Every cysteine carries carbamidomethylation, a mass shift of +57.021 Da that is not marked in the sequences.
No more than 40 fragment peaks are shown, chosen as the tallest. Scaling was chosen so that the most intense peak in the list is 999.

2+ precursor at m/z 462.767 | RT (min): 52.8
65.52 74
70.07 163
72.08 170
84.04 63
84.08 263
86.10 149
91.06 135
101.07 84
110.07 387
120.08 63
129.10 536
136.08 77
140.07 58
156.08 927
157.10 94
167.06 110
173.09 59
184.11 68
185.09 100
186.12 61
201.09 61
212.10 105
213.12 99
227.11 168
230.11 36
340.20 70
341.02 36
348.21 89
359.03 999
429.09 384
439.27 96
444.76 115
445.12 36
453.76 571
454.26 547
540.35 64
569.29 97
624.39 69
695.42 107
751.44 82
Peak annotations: 72.08 [immonium V], 84.04 [immonium Q-17], 84.08 [immonium K-17], 86.10 [immonium L/I], 101.07 [a1], 110.07 [immonium H], 156.08 [y1], 173.09 [int. TA], 186.12 [int. GK], 212.10 [b2-18], 227.11 [y2], 230.11 [b2], 340.20 [y3], 348.21 [y7(2+)], 439.27 [y4], 453.76 [p-18(2+)], 454.26 [p-17(2+)], 624.39 [y6], 695.42 [y7]
Sequences that fit: {"QTAGKVLAH": "confident"}
Modified residues: none
Molecular formula: C40H69N13O12
Cleavages seen: 6 of 8
Protein: Steroid hormone receptor ERR1 (ESRRA, P11474)
Protein's organism: Homo sapiens

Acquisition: Species: Homo sapiens. Experimental condition: material: glioblastoma cell line cells. Fragmentation | HCD.